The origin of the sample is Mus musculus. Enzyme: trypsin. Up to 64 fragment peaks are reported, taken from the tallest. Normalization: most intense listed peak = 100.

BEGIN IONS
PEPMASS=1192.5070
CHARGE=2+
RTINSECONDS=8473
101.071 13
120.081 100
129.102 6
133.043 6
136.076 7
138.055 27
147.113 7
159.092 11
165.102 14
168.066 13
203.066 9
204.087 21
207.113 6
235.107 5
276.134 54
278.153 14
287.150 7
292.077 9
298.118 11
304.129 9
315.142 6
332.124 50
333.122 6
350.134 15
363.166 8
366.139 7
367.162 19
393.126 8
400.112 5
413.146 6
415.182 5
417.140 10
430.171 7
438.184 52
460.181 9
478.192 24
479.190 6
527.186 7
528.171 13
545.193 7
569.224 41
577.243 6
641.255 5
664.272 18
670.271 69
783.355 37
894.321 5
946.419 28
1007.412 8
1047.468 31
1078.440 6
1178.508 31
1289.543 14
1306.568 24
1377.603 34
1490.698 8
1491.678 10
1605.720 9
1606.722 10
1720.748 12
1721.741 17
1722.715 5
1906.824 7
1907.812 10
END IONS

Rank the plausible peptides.
DSFQWDDLAQMTYLTMC(cam)MK (confident, 99%)

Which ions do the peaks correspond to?
147.113 is y1, 278.153 is y2, 438.184 is y3, 569.224 is y4, 670.271 is y5, 783.355 is y6, 946.419 is y7, 1047.468 is y8, 1178.508 is y9, 1306.568 is y10, 1377.603 is y11, 1490.698 is y12, 1605.720 is y13, 1720.748 is y14, 1906.824 is y15, 203.066 is b2, 350.134 is b3, 478.192 is b4, 664.272 is b5, 894.321 is b7, 1007.412 is b8, 1078.440 is b9, 129.102 is y1-H2O, 1289.543 is y10-NH3, 332.124 is b3-H2O, 460.181 is b4-H2O, 207.113 is int(SF-CO), 235.107 is int(SF), 276.134 is int(FQ), 287.150 is int(QW-CO), 292.077 is int(MC(cam)), 315.142 is int(QW), 363.166 is int(SFQ), 393.126 is int(TMC(cam)), 415.182 is int(DDLA), 417.140 is int(WDD), 430.171 is int(QWD), 577.243 is int(FQWD), 101.071 is immonium Q, 120.081 is immonium F, 133.043 is immonium C(cam), 136.076 is immonium Y, 159.092 is immonium W, 1606.722 is y13 isotope, 1721.741 is y14 isotope, 1907.812 is y15 isotope